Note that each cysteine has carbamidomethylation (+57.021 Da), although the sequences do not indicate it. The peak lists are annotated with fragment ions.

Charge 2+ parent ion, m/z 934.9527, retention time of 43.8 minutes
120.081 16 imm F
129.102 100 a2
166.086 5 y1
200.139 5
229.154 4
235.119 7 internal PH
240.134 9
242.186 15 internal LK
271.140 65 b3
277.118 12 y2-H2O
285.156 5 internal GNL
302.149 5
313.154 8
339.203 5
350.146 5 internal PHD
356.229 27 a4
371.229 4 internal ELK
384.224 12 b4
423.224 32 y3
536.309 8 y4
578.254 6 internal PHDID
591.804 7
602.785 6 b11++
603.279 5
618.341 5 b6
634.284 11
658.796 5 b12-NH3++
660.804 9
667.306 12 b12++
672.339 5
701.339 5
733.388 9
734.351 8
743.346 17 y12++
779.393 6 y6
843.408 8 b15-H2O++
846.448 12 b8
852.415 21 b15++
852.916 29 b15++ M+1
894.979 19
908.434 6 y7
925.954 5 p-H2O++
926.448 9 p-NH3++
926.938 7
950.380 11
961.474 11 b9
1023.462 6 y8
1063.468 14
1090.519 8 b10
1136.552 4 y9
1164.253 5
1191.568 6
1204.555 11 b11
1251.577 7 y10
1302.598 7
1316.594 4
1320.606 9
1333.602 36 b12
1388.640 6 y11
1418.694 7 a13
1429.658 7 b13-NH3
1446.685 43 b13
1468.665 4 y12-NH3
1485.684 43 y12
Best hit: VGNLPHDIDENELKEF
How sure: near certain, 99%
Calculated mass: 1867.8952 Da
Mass error: -2.3 ppm
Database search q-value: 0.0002
Source protein: Ras GTPase-activating protein-binding protein 2 (G3BP2, Q9UN86)
Residues: 335-350
Taxon: Homo sapiens

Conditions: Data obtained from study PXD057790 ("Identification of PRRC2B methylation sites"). This one is from Homo sapiens. Sample details: strain: HEK 293T; extract: chymotrypsin digest. The protein sample was treated with chymotrypsin for digestion. Fragmentation was carried out by HCD, with Q Exactive as the instrument.